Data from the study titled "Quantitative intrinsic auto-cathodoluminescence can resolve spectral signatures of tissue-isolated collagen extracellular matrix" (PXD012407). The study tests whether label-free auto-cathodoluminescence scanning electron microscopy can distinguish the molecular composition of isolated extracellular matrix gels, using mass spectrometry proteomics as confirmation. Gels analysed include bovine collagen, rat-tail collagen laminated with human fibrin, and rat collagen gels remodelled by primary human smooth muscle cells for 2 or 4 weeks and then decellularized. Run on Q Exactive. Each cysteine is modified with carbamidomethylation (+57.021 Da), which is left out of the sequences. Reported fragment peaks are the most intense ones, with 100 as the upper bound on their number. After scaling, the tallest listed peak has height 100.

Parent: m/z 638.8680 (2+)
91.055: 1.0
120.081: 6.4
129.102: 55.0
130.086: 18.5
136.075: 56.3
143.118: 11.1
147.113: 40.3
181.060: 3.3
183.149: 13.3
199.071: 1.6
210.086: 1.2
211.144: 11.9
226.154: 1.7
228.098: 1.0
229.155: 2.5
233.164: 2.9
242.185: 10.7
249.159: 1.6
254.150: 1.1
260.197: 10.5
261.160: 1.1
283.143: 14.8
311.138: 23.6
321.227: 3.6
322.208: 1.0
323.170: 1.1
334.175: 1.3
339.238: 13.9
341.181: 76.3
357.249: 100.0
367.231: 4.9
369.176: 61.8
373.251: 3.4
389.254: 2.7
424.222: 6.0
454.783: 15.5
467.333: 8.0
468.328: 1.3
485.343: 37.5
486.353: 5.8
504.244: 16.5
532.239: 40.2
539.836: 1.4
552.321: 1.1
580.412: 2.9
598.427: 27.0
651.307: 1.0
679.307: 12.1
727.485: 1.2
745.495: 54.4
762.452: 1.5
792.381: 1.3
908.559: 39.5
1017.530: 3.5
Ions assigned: 357.249 is y3 | 341.181 is a4 | 369.176 is b4 | 136.075 is immonium Y | 129.102 is y1-H2O | 745.495 is y6 | 147.113 is y1 | 532.239 is b5 | 908.559 is y7 | 485.343 is y4 | 598.427 is y5 | 311.138 is int(YF) | 130.086 is y1-NH3 | 504.244 is a5 | 454.783 is y7 2+ | 283.143 is int(YF-CO) | 339.238 is y3-H2O | 183.149 is int(PL-CO) | 679.307 is b6 | 211.144 is int(PL) | 242.185 is y2-H2O | 260.197 is y2 | 467.333 is y4-H2O | 120.081 is immonium F | 424.222 is int(LYF) | 486.353 is y4 M+1 | 1017.530 is b9 | 373.251 is y6 2+ | 181.060 is b2-H2O | 233.164 is int(FI-CO) | 389.254 is int(FIK) | 226.154 is int(KP) | 199.071 is b2 | 539.836 is y9 2+ | 468.328 is y4-H2O M+1 | 334.175 is int(GLY) | 261.160 is int(FI) | 552.321 is int(YFIK) | 228.098 is a3 | 651.307 is a6
Top candidate: (-nh3)-QSGLYFIKPLK (99%)
Modified residues: ammonia loss on the N-terminus | Molecular formula: C63H97N13O15 | Neutral mass: 1275.721 Da | Order taken from the database: Q1-S2, G3-L4